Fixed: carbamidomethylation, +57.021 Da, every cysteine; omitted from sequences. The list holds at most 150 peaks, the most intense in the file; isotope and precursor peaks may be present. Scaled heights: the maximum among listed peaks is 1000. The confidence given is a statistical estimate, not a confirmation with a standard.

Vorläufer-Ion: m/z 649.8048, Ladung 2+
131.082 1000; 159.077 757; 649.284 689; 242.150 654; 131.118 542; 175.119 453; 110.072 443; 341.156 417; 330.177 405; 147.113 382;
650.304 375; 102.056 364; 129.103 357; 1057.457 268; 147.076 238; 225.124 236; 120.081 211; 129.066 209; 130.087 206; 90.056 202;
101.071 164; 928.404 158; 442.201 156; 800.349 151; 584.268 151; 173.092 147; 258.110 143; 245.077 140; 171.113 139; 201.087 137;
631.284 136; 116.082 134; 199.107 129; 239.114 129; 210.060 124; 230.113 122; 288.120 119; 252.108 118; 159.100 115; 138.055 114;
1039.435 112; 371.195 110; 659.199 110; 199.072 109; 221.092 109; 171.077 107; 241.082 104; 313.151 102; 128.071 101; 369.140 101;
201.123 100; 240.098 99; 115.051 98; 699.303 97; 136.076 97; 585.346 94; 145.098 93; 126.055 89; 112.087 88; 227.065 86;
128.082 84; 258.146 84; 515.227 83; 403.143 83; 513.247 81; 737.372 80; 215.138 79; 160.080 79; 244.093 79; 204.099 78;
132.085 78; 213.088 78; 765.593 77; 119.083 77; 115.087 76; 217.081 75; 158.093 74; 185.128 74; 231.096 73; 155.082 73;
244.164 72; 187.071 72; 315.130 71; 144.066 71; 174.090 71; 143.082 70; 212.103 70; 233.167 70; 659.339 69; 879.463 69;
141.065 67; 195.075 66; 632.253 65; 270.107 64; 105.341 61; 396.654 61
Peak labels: 90.056: y1 +A, 204.099: y2 +N, 341.156: y3 +H, 442.201: y4 +T, 513.247: y5 +A, 584.268: y6 +A, 699.303: y7 +D, 800.349: y8 +T, 928.404: y10 +GA, 1057.457: y11 +E, 242.150: b2 +IQ, 371.195: b3 +E, 187.071: y2-NH3, 1039.435: y11-H2O, 225.124: b2-NH3, 212.103: internal GAT-H2O, 230.113: internal GAT, 240.098: internal EGA-H2O, 258.110: internal EGA, 270.107: internal ATD-H2O, 288.120: internal ATD, 315.130: internal QEG, 101.071: Imm-Q, 102.056: Imm-E, 110.072: Imm-H
Proposed peptide: IQEGATDAATHNA
Certainty: high
Other possibilities: -
PTMs: none; Calculated monoisotopic mass: 1297.5899 Da; Mass error: +4.0 ppm; Explained intensity: 29%; Backbone bonds with an ion: 10 of 12; Taxon: Caenorhabditis elegans; Stretches of unproven order: I1-Q2, G4-A5

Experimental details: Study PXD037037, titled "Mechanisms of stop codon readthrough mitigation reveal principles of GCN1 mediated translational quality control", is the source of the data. Organisms in this study: Caenorhabditis elegans and Homo sapiens. Proteolysis: trypsin. Instrument = Q Exactive HF; fragmentation = HCD.